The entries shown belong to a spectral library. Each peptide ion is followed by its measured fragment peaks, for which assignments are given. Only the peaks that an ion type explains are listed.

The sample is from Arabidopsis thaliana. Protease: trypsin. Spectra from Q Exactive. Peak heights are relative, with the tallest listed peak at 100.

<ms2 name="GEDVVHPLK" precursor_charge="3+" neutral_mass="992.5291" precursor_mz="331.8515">
<mzs>147.114 129.103 130.087 159.077 357.252 260.198 476.301 593.380 187.072 494.311</mzs>
<intensities>100.0 51.9 46.3 43.5 43.4 19.3 12.8 11.1 10.0 3.6</intensities>
<ion>"y1+" "y1-H2O+" "y1-NH3+" "a2+" "y3+" "y2+" "y4-H2O+" "y5+" "b2+" "y4+"</ion>
</ms2>
Assignment confidence: 0.99

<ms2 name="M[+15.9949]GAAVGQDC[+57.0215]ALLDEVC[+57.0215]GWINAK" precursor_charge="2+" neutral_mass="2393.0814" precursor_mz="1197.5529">
<mzs>276.103 347.140 848.412 332.195 1191.552 1304.634 1948.905 688.387 1076.527 205.065 445.281 129.103 1417.739 382.211 418.216 947.483 446.210 159.093 1648.794 212.104 285.157 283.141 1763.815 147.114 1488.768 315.167</mzs>
<intensities>100.0 90.6 68.8 65.4 63.6 61.0 54.1 49.1 45.9 45.2 42.5 40.6 38.1 35.0 34.8 34.0 32.3 30.7 30.5 28.5 28.3 27.2 26.9 25.5 23.7 22.8</intensities>
<ion>"b3+" "b4+" "y7+" "y3+" "y10+" "y11+" "y17+" "y6+" "y9+" "b2+" "y4+" "y1-H2O+" "y12+" "b5-CH4SO+" "a5+" "y8+" "b5+" "immonium W" "y14+" "b3-CH4SO+" "int(VGQ)" "b4-CH4SO+" "y15+" "y1+" "y13+" "y3-NH3+"</ion>
</ms2>
Assignment confidence: 0.99

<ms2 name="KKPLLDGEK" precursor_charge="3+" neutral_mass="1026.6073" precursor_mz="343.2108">
<mzs>147.113 129.103 448.206 333.178 130.087 561.289 258.145 339.242 276.156</mzs>
<intensities>100.0 91.7 84.0 70.8 63.2 26.1 21.3 9.3 8.6</intensities>
<ion>"y1+" "b2++" "y4+" "y3+" "y1-NH3+" "y5+" "y2-H2O+" "int(KPL)" "y2+"</ion>
</ms2>
Assignment confidence: 0.99